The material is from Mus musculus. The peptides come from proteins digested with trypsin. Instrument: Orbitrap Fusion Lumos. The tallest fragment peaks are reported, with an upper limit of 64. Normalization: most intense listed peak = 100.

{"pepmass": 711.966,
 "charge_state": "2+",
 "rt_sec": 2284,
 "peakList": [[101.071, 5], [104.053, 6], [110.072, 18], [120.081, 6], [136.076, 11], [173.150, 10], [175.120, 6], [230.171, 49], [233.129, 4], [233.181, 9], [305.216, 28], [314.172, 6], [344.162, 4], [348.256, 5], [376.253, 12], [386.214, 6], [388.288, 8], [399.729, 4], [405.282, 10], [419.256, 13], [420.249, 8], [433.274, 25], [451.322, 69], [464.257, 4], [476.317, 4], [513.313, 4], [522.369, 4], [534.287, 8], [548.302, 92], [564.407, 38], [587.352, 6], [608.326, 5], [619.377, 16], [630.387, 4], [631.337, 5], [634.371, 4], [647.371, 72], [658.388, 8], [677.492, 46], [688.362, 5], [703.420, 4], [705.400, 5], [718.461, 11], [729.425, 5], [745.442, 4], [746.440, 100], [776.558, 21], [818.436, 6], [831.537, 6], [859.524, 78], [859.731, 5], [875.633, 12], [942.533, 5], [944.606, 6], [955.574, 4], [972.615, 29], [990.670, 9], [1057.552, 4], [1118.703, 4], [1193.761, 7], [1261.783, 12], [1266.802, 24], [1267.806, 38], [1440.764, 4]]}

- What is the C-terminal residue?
  Lysine, written K.

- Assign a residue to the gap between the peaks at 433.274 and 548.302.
  Taking the difference yields 115.028, in agreement with aspartate (D), residue mass 115.027.

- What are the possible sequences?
  [TMTpro]-QDVVLIK[TMTpro]
Estimated confidence: very strong, 99%

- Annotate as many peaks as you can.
  101.071 [imm Q] | 305.216 [intact tag] | 314.172 [internal DVV] | 405.282 [a1] | 433.274 [b1] | 451.322 [y1] | 548.302 [b2] | 564.407 [y2] | 619.377 [a3] | 647.371 [b3] | 677.492 [y3] | 746.440 [b4] | 776.558 [y4] | 859.524 [b5] | 875.633 [y5] | 955.574 [b6-NH3] | 972.615 [b6]

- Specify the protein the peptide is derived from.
  Microtubule-actin cross-linking factor 1, isoforms 6/7 (Macf1, Q69ZZ9), residues 2433 to 2439; number of other genes with the same peptide: 1.

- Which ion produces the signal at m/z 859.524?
  At m/z 859.524: b5, corresponding to the first 5 residues (QDVVL), charge 1+.

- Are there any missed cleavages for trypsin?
  Missed sites: 0.